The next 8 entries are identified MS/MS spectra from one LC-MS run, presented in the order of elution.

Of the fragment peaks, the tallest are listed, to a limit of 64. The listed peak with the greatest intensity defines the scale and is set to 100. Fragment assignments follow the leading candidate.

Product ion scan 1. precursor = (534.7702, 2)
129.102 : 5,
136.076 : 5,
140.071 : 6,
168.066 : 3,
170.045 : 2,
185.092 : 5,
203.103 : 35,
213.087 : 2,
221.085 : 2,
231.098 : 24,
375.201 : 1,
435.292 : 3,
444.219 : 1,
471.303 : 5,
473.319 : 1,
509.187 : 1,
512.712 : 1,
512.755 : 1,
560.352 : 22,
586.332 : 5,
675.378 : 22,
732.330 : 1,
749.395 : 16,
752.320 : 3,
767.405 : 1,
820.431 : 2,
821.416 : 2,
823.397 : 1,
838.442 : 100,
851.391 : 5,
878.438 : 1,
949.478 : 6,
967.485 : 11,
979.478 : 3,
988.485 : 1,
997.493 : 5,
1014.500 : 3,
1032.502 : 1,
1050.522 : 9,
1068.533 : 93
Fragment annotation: 473.319 y4; 560.352 y5 +S; 675.378 y6 +D; 838.442 y7 +Y; 967.485 y8 +E; 231.098 b2 +TE; 509.187 b4 +YD; 752.320 b6 +SR; 851.391 b7 +V; 979.478 b8 +K; 820.431 y7-H2O; 821.416 y7-NH3; 949.478 y8-H2O; 213.087 b2-H2O; 203.103 a2; 823.397 a7; 1068.533 precursor; 471.303 SRVK internal; 136.076 imm(Y)
Candidate peptides:
#1 TEYDSRVKA | confident
Molecular formula: C45H73N13O17
Calculated monoisotopic mass: 1067.5247 Da
Precursor mass error: +1.0 ppm
Bond coverage: 8 of 8
Source protein: 26S proteasome regulatory subunit 6A (PSMC3, P17980)
Position in protein: 166-174
Residues the ladder does not order: none

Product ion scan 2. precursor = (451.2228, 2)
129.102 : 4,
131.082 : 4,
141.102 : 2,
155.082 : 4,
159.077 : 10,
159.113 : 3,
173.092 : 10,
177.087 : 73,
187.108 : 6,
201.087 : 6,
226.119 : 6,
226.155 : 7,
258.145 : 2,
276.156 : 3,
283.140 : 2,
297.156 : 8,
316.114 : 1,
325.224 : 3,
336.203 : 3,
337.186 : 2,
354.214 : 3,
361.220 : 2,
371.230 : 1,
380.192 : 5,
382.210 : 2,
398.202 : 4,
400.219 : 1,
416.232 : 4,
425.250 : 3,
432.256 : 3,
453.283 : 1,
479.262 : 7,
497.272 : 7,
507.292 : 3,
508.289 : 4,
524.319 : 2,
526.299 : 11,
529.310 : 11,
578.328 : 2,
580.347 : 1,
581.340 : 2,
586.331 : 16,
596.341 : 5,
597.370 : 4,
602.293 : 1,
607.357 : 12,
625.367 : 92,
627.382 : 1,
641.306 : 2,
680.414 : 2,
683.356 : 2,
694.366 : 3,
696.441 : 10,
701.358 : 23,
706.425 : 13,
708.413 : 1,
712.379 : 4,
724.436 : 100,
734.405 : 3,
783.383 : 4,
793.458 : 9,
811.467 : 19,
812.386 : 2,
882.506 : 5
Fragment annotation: 361.220 y3 +SRV; 432.256 y4 +A; 529.310 y5 +P; 586.331 y6 +G; 701.358 y7 +D; 201.087 b2 +AE; 316.114 b3 +D; 812.386 y8-H2O; 173.092 a2
Candidate peptides:
#1 AEDGPASRV | probable
Molecular formula: C36H60N12O15
Calculated monoisotopic mass: 900.4301 Da
Precursor mass error: +1.0 ppm
Bond coverage: 5 of 8
Source protein: Splicing factor, arginine/serine-rich 19 (SCAF1, Q9H7N4)
Position in protein: 1070-1078
Residues the ladder does not order: A1-E2, S7-V9
Likely also present: KPQATVVSA (2+), giving 177.087 y2; 226.155 b2; 276.156 y3; 354.214 b3; 425.250 b4; 526.299 b5; 625.367 b6; 724.436 b7; 811.467 b8

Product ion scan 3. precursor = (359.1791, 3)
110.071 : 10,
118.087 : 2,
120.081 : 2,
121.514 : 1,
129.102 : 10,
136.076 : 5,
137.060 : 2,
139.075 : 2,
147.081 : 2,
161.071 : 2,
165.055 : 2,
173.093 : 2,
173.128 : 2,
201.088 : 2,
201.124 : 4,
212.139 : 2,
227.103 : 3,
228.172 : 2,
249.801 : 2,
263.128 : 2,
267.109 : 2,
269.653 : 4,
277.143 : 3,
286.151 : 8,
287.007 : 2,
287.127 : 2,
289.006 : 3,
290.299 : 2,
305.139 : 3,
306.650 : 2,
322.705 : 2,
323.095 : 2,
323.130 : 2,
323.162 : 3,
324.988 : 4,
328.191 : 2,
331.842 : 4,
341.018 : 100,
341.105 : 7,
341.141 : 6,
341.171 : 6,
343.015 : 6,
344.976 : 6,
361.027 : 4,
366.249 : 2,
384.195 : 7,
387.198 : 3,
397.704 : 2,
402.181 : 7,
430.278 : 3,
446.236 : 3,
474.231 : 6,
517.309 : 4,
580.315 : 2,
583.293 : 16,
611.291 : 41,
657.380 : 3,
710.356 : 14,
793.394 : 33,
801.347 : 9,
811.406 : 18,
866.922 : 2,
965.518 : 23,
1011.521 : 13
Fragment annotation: 118.087 y1 +V; 286.151 b2 +RE; 387.198 b3 +T; 474.231 b4 +S; 611.291 b5 +H; 710.356 b6 +V; 811.406 b7 +T; 201.124 y2-CH4SO; 793.394 b7-H2O; 446.236 a4; 583.293 a5; 110.071 imm(H)
Candidate peptides:
#1 RETSHVTM(ox)V | confident
Molecular formula: C43H74N14O16S
Calculated monoisotopic mass: 1074.5128 Da
Precursor mass error: +2.5 ppm
Bond coverage: 7 of 8
Source protein: E3 ubiquitin-protein transferase MAEA (MAEA, Q7L5Y9)
Position in protein: 42-50
Residues the ladder does not order: R1-E2

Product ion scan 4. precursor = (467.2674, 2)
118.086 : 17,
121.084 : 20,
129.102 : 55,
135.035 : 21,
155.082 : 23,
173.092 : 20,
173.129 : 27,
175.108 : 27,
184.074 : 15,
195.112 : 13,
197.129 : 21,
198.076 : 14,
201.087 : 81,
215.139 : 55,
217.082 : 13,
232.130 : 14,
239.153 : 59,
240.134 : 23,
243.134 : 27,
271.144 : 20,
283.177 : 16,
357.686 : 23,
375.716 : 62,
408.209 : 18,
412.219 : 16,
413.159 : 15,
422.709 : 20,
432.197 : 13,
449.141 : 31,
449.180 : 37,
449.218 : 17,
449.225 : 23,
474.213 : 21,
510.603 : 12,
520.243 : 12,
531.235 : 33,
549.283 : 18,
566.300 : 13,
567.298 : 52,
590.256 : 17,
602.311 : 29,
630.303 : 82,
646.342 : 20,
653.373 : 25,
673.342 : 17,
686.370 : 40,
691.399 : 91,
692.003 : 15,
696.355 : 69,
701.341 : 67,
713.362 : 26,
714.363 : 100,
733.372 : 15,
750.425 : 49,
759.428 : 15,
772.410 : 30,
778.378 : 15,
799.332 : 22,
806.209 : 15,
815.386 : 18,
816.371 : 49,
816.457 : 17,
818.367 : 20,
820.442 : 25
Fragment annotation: 118.086 y1 +V; 175.108 y2 +G; 691.399 y7; 820.442 y8 +E; 243.134 b2 +LE; 646.342 b6; 759.428 b7 +I; 215.139 a2
Candidate peptides:
#1 LESKSTIGV | confident
Molecular formula: C40H72N10O15
Calculated monoisotopic mass: 932.5179 Da
Precursor mass error: +2.6 ppm
Bond coverage: 5 of 8
Residues the ladder does not order: S3-T6

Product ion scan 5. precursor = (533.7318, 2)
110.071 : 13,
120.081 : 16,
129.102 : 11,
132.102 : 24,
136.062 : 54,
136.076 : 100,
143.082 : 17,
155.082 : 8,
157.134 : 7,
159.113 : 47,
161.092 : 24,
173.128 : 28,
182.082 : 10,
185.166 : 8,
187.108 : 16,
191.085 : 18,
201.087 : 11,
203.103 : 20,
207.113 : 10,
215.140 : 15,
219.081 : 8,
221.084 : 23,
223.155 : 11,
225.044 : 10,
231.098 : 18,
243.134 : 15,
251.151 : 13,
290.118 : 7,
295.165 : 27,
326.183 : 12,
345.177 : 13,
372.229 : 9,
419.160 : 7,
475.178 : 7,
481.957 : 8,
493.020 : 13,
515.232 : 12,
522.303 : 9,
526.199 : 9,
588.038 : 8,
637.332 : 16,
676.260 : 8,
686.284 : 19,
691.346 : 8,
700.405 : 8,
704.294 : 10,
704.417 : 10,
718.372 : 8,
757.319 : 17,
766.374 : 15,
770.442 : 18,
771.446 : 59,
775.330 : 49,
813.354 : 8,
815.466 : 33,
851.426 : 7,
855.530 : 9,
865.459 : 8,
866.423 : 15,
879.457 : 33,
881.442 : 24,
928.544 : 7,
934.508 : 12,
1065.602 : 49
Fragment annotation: 161.092 y2 +AA; 219.081 b2 +SM; 290.118 b3 +A; 419.160 b4 +E; 704.294 b7 +VDA; 775.330 b8 +A; 143.082 y2-H2O; 686.284 b7-H2O; 757.319 b8-H2O; 191.085 a2
Candidate peptides:
#1 SMAEVDAAMAA | probable
Molecular formula: C42H71N11O17S2
Calculated monoisotopic mass: 1065.4471 Da
Precursor mass error: +1.8 ppm
Bond coverage: 6 of 10
Source protein: Heterogeneous nuclear ribonucleoproteins A2/B1 (HNRNPA2B1, P22626)
Position in protein: 71-81
Residues the ladder does not order: S1-M2, V5-A7

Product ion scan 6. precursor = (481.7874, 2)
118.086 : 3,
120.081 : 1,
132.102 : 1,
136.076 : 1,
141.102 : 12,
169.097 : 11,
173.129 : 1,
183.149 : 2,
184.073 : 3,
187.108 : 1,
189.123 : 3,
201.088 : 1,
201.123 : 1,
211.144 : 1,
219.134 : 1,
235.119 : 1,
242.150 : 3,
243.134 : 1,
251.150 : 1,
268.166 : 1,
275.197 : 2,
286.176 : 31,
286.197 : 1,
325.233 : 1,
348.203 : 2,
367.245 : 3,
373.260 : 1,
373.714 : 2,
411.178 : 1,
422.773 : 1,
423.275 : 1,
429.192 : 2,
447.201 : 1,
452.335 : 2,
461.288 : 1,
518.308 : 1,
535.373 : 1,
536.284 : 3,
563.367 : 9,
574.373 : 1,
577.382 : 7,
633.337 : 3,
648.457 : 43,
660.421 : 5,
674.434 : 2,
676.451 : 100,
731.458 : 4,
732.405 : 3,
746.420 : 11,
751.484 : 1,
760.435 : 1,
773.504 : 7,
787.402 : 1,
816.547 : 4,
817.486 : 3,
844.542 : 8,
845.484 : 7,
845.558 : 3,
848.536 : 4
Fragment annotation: 118.086 y1 +V; 211.144 b2 +IP; 348.203 b3 +H; 461.288 b4 +L; 574.373 b5 +L; 746.420 b7 +GD; 373.714 b7++; 845.484 b8 +V; 183.149 a2
Candidate peptides:
#1 IPHLLGDVV | probable
Molecular formula: C45H75N11O12
Calculated monoisotopic mass: 961.5597 Da
Precursor mass error: +0.6 ppm
Bond coverage: 6 of 8
Source protein: Mitochondrial carrier homolog 1 (MTCH1, Q9NZJ7)
Position in protein: 257-265
Residues the ladder does not order: I1-P2, G6-D7
Likely also present: LPRLPVPAV (2+), giving 189.123 y2; 286.176 y3; 367.245 b3; 577.382 b5; 676.451 b6; 751.484 y7; 773.504 b7; 844.542 b8; 848.536 y8

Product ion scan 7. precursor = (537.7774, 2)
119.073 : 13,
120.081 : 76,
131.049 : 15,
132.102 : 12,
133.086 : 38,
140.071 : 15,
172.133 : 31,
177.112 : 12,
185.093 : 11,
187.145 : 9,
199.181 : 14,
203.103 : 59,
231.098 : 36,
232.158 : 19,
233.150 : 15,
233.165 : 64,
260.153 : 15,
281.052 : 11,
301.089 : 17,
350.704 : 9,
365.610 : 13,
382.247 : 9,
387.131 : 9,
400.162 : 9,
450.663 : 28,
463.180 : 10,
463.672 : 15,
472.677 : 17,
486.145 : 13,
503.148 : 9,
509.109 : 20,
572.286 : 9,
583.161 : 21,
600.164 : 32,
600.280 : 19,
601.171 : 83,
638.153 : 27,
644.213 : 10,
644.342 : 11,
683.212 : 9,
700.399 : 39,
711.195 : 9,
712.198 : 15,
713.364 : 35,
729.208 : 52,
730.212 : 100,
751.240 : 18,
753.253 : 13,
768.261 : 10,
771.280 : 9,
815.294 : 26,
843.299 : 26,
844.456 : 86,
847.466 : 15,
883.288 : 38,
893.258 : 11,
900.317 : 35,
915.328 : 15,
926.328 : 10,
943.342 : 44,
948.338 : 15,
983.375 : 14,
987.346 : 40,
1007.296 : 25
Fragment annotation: 132.102 y1 +I; 382.247 y3 +HL; 644.342 y5 +DF; 844.456 y7 +SL; 231.098 b2 +TE; 203.103 a2; 120.081 imm(F)
Candidate peptides:
#1 TESLDFHLI | confident
Molecular formula: C49H75N11O16
Calculated monoisotopic mass: 1073.5393 Da
Precursor mass error: +0.9 ppm
Bond coverage: 4 of 8
Source protein: Transmembrane and immunoglobulin domain-containing protein 1 (TMIGD1, Q6UXZ0)
Position in protein: 203-211
Residues the ladder does not order: T1-E2, S3-L4, D5-F6, H7-L8

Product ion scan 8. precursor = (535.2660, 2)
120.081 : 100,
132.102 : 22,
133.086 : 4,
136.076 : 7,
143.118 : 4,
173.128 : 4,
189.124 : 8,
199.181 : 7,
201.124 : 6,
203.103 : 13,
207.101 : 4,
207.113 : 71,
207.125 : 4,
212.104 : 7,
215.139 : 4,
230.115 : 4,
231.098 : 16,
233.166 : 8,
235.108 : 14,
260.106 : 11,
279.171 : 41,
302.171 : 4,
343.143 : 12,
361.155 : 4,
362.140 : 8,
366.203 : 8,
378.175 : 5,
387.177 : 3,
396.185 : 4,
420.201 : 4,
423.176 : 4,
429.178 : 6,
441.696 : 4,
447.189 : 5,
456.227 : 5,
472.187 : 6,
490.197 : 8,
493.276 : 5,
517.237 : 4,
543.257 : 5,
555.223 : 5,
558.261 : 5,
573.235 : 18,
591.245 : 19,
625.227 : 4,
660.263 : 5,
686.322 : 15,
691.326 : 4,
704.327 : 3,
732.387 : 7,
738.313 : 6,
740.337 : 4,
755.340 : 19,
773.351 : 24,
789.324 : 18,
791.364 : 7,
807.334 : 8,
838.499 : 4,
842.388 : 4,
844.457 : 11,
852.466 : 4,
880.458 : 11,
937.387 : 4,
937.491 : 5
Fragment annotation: 132.102 y1 +I; 279.171 y2 +F; 366.203 y3 +S; 231.098 b2 +TE; 362.140 b3 +M; 490.197 b4 +Q; 591.245 b5 +T; 704.327 b6 +I; 791.364 b7 +S; 472.187 b4-H2O; 573.235 b5-H2O; 686.322 b6-H2O; 773.351 b7-H2O; 203.103 a2; 173.128 IS-CO internal; 201.124 IS internal; 207.113 SF-CO internal; 212.104 QT-H2O internal; 215.139 TI internal; 230.115 QT internal; 235.108 SF internal; 260.106 MQ internal; 302.171 TIS internal; 343.143 MQT-H2O internal; 361.155 MQT internal; 120.081 imm(F)
Candidate peptides:
#1 TEMQTISFI | confident
Molecular formula: C47H76N10O16S
Calculated monoisotopic mass: 1068.5161 Da
Precursor mass error: +1.2 ppm
Bond coverage: 7 of 8
Source protein: Collagen alpha-3(VI) chain (COL6A3, P12111)
Position in protein: 1173-1181
Residues the ladder does not order: T1-E2

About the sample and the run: The sample originates from Homo sapiens. Sample details: material: primary tumor tissue (large intestine); clinical group: mucinous adenocarcinoma; extract: HLA class I peptides (W6/32 immunoprecipitation). The peptides were analyzed without enzymatic digestion. For these measurements the instrument was Orbitrap Ascend.